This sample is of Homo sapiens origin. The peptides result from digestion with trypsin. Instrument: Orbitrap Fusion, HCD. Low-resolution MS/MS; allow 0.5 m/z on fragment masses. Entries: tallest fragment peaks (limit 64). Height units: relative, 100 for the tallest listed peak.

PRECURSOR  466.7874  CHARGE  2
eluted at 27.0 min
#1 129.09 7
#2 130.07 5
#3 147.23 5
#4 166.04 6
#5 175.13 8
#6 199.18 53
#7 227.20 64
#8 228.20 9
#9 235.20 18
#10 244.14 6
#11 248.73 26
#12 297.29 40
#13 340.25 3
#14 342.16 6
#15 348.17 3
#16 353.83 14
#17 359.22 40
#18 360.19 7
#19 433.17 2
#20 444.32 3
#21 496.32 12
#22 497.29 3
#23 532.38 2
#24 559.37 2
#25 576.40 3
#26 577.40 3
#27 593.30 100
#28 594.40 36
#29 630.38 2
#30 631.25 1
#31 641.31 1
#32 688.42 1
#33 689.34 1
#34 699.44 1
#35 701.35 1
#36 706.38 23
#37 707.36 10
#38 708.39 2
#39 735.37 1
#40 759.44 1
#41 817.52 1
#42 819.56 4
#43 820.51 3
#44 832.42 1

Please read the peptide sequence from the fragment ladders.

The precursor sits at m/z 466.7874 with charge 2+, so the neutral mass is 931.560 Da.

y series read C-terminus first; origin at water plus a proton (19.018):
y1 175.13: +156.11 = R
y3 359.22: +184.09 = possibly A + L/I, or P + S
y4 496.32: +137.10 = H
y5 593.30: +96.98 = P
y6 706.38: +113.08 = L/I
y7 819.56: +113.18 = L/I
Remainder from the last y ion to MH+: 113.01 = L/I

b ladder as read from the N-terminus, with a proton (1.007) as the base:
b2 227.20: +226.19 = possibly E + P, or L/I + L/I
b3 340.25: +113.05 = L/I

These steps get as far as LLLPH(184.09 Da)R, leaving the gaps open. Mass does not tell L from I, so L stands for either.

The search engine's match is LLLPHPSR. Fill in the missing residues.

The gap of 184.09 is PS, calculated 184.085.
Peptide mass: 931.560 Da (calculated).

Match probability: 99%
Fragment matches: {"y1": 175.13, "a2": 199.18, "b2": 227.20, "y2-H2O": 244.14, "y4^2": 248.73, "y5^2": 297.29, "b3": 340.25, "y3-NH3": 342.16, "y6^2": 353.83, "y3": 359.22, "y3 iso1": 360.19, "y4": 496.32, "y4 iso1": 497.29, "y5-NH3": 576.40, "y5": 593.30, "y5 iso1": 594.40, "y6-H2O": 688.42, "y6": 706.38, "y6 iso1": 707.36, "y7": 819.56, "y7 iso1": 820.51}